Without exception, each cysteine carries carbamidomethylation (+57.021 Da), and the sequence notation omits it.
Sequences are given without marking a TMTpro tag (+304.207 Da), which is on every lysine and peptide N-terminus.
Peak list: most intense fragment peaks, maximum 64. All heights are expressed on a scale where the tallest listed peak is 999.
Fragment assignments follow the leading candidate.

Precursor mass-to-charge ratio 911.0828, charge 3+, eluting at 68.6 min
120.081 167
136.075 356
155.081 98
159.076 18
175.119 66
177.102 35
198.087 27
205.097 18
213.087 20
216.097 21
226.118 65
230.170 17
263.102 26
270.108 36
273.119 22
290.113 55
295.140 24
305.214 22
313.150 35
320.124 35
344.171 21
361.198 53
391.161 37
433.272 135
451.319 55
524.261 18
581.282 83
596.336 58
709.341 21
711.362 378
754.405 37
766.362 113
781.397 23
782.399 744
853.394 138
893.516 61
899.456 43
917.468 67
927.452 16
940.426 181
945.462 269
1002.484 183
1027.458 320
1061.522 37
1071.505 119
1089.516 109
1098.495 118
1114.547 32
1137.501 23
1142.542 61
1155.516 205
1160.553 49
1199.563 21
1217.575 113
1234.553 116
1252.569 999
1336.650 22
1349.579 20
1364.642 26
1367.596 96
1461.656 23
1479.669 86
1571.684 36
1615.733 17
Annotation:
  175.119 y1
  361.198 y2
  524.261 y3
  581.282 y4
  709.341 y5
  766.362 y6
  853.394 y7
  940.426 y8
  1027.458 y9
  1098.495 y10
  1155.516 y11
  1252.569 y12
  1367.596 y13
  1571.684 y15
  433.272 b1
  596.336 b2
  711.362 b3
  782.399 b4
  945.462 b5
  1002.484 b6
  1089.516 b7
  1160.553 b8
  1217.575 b9
  1364.642 b10
  1479.669 b11
  344.171 y2-NH3
  1137.501 y11-H2O
  1234.553 y12-H2O
  1349.579 y13-H2O
  927.452 b5-H2O
  1071.505 b7-H2O
  1142.542 b8-H2O
  1199.563 b9-H2O
  1461.656 b11-H2O
  1615.733 b13-H2O
  754.405 a4
  917.468 a5
  1061.522 a7
  1336.650 a10
  155.081 PG internal
  159.076 SA internal
  177.102 GF-CO internal
  198.087 GSA-H2O internal
  205.097 GF internal
  213.087 DP internal
  216.097 GSA internal
  226.118 PGA internal
  263.102 FD internal
  270.108 DPG internal
  273.119 SGQ internal
  313.150 PGAS internal
  320.124 GFD internal
  391.161 AGFD internal
  120.081 Imm-F
  136.075 Imm-Y
  305.214 tag ion
Best hit: QYDAYGSAGFDPGASSSGQGYWR [firm]
Modified residues: only the fixed ones; Mass error: -0.2 ppm; Backbone bonds with an ion: 22 of 22; Neutral mass: 2730.227 Da; Order not fixed by the main ion series: none

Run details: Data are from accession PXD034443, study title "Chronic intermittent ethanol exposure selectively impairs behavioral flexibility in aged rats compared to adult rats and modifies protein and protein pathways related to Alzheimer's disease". Sample organism: Rattus norvegicus. The sample: material: hippocampus; time: aged (70 weeks old at start); tmt mix: ethanol gavage and water gavage rats; fraction: 20. Enzymatic digestion was performed using trypsin. Instrument = Q Exactive HF.